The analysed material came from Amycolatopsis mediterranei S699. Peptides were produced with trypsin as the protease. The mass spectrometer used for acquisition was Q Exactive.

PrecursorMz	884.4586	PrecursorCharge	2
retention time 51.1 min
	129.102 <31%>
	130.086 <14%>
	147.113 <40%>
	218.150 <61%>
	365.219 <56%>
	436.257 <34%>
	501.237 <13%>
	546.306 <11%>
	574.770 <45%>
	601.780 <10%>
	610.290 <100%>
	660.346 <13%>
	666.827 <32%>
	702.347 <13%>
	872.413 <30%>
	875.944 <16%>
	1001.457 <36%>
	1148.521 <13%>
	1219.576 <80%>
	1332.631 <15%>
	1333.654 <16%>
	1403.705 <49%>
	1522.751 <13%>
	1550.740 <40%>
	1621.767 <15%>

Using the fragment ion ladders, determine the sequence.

Converting the precursor at m/z 884.4586 (2+) to neutral mass gives 1766.903 Da.

y ions read from the C-terminal end; the starting point is water plus a proton (19.018):
y1 147.113: +128.095 = K
y2 218.150: +71.037 = A
y3 365.219: +147.069 = F
y4 436.257: +71.038 = A
Taking the last y ion from MH+ leaves 1331.65 = a stretch that the mass alone does not identify

The b ions, taken from the N-terminus, build up from a proton (1.007):
b ion 546.306: +545.299 = a stretch that the mass alone does not identify
b ion 660.346: +114.040 = N
b ion 872.413: +212.067 = maybe D + P; order not shown
b ion 1001.457: +129.044 = E
b ion 1148.521: +147.064 = F
b ion 1219.576: +71.055 = A
b ion 1403.705: +184.129 = maybe A + L/I; order not shown
Gap between the last b ion and the whole peptide (MH+, less water): 346.19 = a stretch that the mass alone does not identify

b 1219.576 plus y 436.257 differs from the neutral mass plus two protons by 113.08 = L/I

These singly charged ions give only part of the sequence: [545.299 Da]N[212.067 Da]EFALAFAK. Each L may be isoleucine.

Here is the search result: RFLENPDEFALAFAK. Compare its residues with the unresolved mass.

RFLE accounts for the 545.299 gap (calc. 545.296).
PD accounts for the 212.067 gap (calc. 212.080).
Calculated mass 1766.899 Da; observed 1766.903 Da.

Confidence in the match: 99%
Annotated peaks: 610.290 (b10²⁺) | 1219.576 (b10) | 218.150 (y2) | 365.219 (y3) | 1403.705 (b12) | 574.770 (b9²⁺) | 1550.740 (b13) | 147.113 (y1) | 1001.457 (b8) | 436.257 (y4) | 666.827 (b11²⁺) | 129.102 (y1-H2O) | 872.413 (b7) | 875.944 (p-NH3²⁺) | 1333.654 (y12-H2O) | 130.086 (y1-NH3) | 702.347 (b12²⁺) | 660.346 (b5) | 501.237 (b8²⁺) | 1148.521 (b9) | 546.306 (b4) | 601.780 (b10-NH3²⁺)